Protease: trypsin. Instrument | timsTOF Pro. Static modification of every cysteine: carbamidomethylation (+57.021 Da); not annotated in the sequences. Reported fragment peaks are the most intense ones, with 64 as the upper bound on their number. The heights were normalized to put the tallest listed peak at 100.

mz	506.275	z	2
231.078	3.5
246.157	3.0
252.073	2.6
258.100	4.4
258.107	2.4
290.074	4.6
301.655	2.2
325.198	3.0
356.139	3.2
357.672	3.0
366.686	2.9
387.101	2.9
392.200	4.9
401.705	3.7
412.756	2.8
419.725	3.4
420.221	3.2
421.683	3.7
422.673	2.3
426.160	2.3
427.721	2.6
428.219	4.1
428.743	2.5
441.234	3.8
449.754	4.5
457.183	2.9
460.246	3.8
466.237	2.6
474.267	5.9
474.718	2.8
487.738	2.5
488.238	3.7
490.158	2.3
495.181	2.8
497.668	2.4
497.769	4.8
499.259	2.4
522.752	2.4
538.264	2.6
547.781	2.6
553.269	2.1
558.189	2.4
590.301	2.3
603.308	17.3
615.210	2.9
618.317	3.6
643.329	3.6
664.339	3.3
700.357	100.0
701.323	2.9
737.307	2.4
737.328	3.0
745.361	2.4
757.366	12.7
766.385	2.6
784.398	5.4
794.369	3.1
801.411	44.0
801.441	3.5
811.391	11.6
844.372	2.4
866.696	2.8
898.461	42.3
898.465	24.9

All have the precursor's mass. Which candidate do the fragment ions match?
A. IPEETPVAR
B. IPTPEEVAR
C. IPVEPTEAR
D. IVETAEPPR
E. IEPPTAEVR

B; IPTPEEVAR. How many b and y ions match? 4 for A, 7 for B, 4 for C, 2 for D and 2 for E.

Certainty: 0.99
Explained peaks:
y6 700.357
y7 801.411
y8 898.461
y5 603.308
y4 474.267
y7-H2O^2+ 392.200
precursor-NH3^2+ 497.769
y2 246.157
b7 766.385